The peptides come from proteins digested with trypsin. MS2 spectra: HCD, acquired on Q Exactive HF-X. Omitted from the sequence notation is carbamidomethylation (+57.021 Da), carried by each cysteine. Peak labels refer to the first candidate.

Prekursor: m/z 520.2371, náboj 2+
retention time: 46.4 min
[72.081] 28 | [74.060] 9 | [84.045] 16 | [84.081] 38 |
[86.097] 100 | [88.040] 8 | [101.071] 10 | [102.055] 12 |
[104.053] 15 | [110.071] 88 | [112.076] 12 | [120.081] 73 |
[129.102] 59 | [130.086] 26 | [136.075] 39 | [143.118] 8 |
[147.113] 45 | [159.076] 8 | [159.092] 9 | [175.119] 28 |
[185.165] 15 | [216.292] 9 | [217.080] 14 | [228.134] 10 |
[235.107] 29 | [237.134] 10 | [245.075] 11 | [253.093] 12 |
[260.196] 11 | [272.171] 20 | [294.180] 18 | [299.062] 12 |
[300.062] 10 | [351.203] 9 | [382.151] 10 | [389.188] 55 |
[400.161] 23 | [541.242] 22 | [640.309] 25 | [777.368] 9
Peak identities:
ion	m/z
y1	147.113
y2	294.180
y4	541.242
y5	640.309
y6	777.368
y6++	389.188
b3	400.161
y1-H2O	129.102
y1-NH3	130.086
b3-H2O	382.151
a1	88.040
a2	235.107
internal HV	237.134
immonium V	72.081
immonium K-NH3	84.081
immonium H	110.071
immonium F	120.081
Possible identities: {"DFHVSCFK": "99%"}
Modified residues: only the fixed ones
Formula: C47H66N12O13S
Precursor error: +0.3 ppm
Bond coverage: 5 of 7
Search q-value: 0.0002
Stretches of unproven order: D1-F2, S5-C6